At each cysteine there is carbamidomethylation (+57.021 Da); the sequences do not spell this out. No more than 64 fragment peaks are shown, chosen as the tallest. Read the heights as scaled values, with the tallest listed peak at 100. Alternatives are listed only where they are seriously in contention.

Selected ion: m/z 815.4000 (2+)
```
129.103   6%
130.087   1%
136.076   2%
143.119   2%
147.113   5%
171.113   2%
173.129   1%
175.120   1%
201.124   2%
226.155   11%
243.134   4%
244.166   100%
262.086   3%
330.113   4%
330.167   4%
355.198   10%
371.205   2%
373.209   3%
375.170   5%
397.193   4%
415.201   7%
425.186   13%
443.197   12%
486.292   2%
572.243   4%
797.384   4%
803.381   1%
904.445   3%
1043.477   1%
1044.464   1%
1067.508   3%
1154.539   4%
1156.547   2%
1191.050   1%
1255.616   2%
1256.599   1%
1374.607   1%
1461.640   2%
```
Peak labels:
147.113 → y1 +K
371.205 → y3 +HS
1156.547 → y10
1255.616 → y11 +V
262.086 → b2 +M[+15.9949]N
375.170 → b3 +L
129.103 → y1-H2O
130.087 → y1-NH3
Best candidate: M[+15.9949]NLVLDDAEEIHSK (highly likely, 90%)
Theoretical neutral mass: 1628.7716 Da
Precursor error: +8.5 ppm
Protein match: Small nuclear ribonucleoprotein E (SNRPE, P62304)
Position in protein: 54-67
Taxon: Homo sapiens

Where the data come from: The sample comes from Homo sapiens. The sample: strain: HEK293T; material: cells; method: Q Exactive, data-dependent MS/MS. How were the ions fragmented? By HCD.